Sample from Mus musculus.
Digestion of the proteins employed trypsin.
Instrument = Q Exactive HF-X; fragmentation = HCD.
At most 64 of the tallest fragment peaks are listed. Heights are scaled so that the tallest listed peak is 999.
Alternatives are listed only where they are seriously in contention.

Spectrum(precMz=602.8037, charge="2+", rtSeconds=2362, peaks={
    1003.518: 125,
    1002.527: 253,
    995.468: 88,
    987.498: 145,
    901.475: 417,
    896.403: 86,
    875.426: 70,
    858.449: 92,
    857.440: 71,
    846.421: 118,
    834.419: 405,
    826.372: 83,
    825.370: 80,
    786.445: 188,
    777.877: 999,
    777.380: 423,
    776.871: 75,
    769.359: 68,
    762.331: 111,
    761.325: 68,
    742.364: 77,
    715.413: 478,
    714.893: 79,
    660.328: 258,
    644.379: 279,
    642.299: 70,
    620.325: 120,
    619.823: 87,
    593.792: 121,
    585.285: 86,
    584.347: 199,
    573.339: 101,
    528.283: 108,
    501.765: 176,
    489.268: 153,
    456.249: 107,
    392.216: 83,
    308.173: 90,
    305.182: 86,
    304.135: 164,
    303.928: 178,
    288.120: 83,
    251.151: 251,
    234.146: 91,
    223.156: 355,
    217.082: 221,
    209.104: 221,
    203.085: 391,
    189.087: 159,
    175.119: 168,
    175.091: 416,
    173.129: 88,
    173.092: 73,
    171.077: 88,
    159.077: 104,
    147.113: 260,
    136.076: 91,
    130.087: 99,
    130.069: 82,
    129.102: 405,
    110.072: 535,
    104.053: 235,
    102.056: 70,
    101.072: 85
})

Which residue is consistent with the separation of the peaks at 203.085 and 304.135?
Spacing 101.050 -> threonine (T), residue mass 101.048.

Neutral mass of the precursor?
From (m/z − 1.00728) × 2 we get 1203.593 Da.

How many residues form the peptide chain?
Residue count: 12.

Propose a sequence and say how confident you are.
MATN(deam)AAAQNAIK, 0.99

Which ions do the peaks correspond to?
101.072	imm. Q
104.053	imm. M
129.102	y1-H2O
130.087	y1-NH3
147.113	y1
175.091	a2
203.085	b2
288.120	internal ATN(deam)
304.135	b3
501.765	y10²⁺
528.283	y11-H2O²⁺
573.339	y5
593.792	parent-H2O²⁺
644.379	y6
715.413	y7
786.445	y8
901.475	y9
1002.527	y10